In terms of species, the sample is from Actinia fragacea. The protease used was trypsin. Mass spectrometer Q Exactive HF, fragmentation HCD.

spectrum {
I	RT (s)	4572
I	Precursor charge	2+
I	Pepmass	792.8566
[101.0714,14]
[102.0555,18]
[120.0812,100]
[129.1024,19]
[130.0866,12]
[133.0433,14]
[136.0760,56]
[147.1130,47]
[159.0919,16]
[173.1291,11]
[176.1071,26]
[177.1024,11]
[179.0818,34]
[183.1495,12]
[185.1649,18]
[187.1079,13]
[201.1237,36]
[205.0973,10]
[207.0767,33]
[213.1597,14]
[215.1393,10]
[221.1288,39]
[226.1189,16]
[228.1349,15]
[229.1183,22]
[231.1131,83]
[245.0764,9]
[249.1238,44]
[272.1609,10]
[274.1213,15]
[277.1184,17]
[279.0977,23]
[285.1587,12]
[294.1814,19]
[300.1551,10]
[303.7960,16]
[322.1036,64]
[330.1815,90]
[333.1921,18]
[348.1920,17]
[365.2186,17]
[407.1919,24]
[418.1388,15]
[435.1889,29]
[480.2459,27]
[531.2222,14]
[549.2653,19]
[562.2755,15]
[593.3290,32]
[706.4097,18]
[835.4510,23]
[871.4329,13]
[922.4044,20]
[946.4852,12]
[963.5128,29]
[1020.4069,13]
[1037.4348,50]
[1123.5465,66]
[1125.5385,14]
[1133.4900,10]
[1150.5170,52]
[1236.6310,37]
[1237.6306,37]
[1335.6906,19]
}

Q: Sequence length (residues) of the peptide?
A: It contains 12 residues.

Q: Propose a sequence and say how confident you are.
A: {"[+43.0058]-YDILDNMQDTWK": "very likely"}

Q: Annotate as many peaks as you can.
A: 101.0714: Q immonium | 129.1024: y1-H2O | 130.0866: y1-NH3 | 136.0760: Y immonium | 147.1130: y1 | 159.0919: W immonium | 179.0818: a1 | 207.0767: b1 | 322.1036: b2 | 333.1921: y2 | 407.1919: a3 | 435.1889: b3 | 531.2222: int QDTW | 549.2653: y4 | 922.4044: y7 | 1020.4069: y8-NH3 | 1037.4348: y8 | 1133.4900: y9-NH3 | 1150.5170: y9

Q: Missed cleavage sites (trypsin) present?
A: No site was missed.